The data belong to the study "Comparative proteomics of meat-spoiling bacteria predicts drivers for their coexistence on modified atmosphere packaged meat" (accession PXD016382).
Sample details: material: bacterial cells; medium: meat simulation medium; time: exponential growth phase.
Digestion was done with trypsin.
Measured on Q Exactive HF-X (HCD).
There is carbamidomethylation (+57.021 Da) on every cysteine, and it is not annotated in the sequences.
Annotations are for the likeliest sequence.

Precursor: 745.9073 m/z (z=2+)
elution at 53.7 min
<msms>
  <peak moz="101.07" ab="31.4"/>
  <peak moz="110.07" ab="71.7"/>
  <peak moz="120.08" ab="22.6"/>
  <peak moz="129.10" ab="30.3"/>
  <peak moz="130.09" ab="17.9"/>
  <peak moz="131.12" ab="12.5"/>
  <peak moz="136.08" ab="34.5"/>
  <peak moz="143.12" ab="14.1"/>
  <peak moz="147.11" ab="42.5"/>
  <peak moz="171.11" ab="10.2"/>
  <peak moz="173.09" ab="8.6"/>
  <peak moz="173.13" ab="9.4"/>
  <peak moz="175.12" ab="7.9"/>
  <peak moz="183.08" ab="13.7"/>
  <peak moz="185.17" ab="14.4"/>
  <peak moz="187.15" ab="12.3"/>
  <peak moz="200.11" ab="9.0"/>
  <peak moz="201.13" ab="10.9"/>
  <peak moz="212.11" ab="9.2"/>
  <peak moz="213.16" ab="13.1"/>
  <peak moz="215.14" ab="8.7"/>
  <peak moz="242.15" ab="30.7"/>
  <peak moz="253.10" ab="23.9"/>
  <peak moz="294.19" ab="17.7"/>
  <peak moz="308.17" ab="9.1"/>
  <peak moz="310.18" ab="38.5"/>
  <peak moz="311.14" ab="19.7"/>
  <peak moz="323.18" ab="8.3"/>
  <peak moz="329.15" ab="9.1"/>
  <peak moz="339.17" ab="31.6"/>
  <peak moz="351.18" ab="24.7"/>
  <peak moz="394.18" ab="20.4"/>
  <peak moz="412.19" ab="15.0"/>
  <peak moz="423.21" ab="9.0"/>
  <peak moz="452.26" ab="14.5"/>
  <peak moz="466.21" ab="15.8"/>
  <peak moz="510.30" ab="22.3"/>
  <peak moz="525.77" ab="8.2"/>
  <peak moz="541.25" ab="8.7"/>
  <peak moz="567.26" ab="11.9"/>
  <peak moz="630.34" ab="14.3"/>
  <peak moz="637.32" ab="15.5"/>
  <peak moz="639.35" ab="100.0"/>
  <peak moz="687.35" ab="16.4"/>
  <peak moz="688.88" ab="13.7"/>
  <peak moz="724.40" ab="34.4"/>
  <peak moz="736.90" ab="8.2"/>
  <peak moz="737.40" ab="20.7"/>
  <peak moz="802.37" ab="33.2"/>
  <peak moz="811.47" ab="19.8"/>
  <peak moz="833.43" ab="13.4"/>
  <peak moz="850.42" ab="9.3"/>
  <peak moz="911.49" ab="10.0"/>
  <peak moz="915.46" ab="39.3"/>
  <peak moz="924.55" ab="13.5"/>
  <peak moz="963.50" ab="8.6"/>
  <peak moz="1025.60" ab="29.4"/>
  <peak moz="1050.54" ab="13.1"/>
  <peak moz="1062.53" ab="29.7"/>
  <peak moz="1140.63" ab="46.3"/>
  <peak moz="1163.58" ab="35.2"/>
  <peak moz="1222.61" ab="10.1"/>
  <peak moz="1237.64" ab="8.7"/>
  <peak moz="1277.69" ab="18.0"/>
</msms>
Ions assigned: 639.35 (y11^2); 110.07 (immonium H); 1140.63 (y10); 147.11 (y1); 310.18 (y2); 136.08 (immonium Y); 129.10 (y1-H2O); 1025.60 (y9); 351.18 (b3); 253.10 (internal HD); 510.30 (y4); 737.40 (precursor-NH3^2); 811.47 (y7); 1277.69 (y11); 130.09 (y1-NH3); 466.21 (b4); 630.34 (y11-H2O^2); 688.88 (y12^2); 924.55 (y8); 1050.54 (b10-H2O); 187.15 (internal TL-CO); 567.26 (b5); 201.13 (internal LS); 173.13 (internal LS-CO); 850.42 (b8-H2O); 215.14 (internal TL); 963.50 (b9-H2O); 323.18 (a3); 525.77 (b10-H2O^2); 736.90 (precursor-H2O^2)
Proposed peptide: (+43.01)-AVHDTLSTISLYK
Confidence in the match: good, 85%
Other contenders: none of these (speculative, 15%)
Formula: C66H107N17O22 | Calculated monoisotopic mass: 1489.7777 Da | Intensity explained: 54% | Bond coverage: 9 of 12 | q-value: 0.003 | Source protein: Peptidoglycan binding domain protein (BN424_mp0035, A0A1Z5AWZ2) | Residues: 152-164 | Precursor neutral mass: 1489.800 Da | Stretches of unproven order: S7-I9, S10-L11